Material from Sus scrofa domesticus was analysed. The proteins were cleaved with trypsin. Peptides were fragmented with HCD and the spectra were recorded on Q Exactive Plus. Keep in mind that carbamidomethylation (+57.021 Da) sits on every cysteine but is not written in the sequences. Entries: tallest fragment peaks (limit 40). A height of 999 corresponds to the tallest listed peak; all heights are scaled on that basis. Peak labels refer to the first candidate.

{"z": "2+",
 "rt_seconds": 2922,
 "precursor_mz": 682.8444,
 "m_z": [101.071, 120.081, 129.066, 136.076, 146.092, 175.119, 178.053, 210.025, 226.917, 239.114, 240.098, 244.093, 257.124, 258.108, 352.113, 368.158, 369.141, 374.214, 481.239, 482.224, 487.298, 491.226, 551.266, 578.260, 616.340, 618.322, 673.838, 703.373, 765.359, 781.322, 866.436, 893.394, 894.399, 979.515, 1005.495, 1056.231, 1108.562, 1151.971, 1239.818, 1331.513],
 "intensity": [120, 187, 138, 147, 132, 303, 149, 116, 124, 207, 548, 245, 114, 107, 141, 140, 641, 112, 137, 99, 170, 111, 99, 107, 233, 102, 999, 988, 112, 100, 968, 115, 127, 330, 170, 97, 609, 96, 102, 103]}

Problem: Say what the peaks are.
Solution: 101.071 (a1), 136.076 (imm Y), 175.119 (y1), 239.114 (b2-H2O), 240.098 (b2-NH3), 257.124 (b2), 258.108 (internal QE), 368.158 (b3-H2O), 369.141 (b3-NH3), 374.214 (y3), 481.239 (b4-H2O), 482.224 (b4-NH3), 487.298 (y4), 616.340 (y5), 673.838 (parent-H2O 2+), 703.373 (y6), 866.436 (y7), 979.515 (y8), 1108.562 (y9)

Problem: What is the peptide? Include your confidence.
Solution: QQELYSELQAR
How sure: almost certain, 99%

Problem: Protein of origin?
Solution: Plectin (A0A8D0NHE9), residues 3980 to 3990 (not unique: other genes encoding it, 27).

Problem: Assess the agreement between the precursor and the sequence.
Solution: The computed m/z is 682.8439; the error is therefore +0.8 ppm.

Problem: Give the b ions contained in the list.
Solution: b2.

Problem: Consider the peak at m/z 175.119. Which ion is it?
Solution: The ion y1 gives the peak at m/z 175.119; it corresponds to the last residue (R), charge 1+.